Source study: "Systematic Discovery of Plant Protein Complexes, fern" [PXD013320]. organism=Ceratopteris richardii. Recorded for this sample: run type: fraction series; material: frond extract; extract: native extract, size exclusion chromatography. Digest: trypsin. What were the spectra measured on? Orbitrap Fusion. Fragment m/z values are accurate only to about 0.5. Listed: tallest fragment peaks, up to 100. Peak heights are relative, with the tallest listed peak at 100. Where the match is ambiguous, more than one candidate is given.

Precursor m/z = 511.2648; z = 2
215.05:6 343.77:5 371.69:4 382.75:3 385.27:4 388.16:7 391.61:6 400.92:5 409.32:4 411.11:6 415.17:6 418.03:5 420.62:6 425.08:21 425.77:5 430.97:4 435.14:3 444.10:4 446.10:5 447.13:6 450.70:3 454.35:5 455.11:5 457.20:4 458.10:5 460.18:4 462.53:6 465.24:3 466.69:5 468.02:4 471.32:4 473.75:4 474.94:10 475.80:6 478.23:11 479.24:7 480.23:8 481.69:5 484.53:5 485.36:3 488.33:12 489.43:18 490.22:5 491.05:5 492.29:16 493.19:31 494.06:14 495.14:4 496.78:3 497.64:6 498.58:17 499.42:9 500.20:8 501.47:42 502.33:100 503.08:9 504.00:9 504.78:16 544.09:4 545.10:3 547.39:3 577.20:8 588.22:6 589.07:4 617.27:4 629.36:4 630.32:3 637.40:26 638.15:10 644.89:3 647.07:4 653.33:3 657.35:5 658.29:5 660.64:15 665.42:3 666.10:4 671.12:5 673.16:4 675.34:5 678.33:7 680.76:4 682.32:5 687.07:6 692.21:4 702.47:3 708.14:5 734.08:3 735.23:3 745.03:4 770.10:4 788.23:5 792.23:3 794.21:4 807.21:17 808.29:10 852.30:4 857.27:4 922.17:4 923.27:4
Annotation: 478.23 y4; 577.20 y5; 678.33 y6; 807.21 y7; 215.05 b2; 544.09 b5; 502.33 precursor-18^2; 808.29 y7 M+1
Peptide: VDETVSMIK, 0.95
Modifications: none; Molecular formula: C43H76N10O16S; Precursor error: -1.1 ppm; Share of listed intensity explained: 21%; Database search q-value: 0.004; From protein: Uncharacterized protein (KP509_12G082700, A0A8T2TKM8)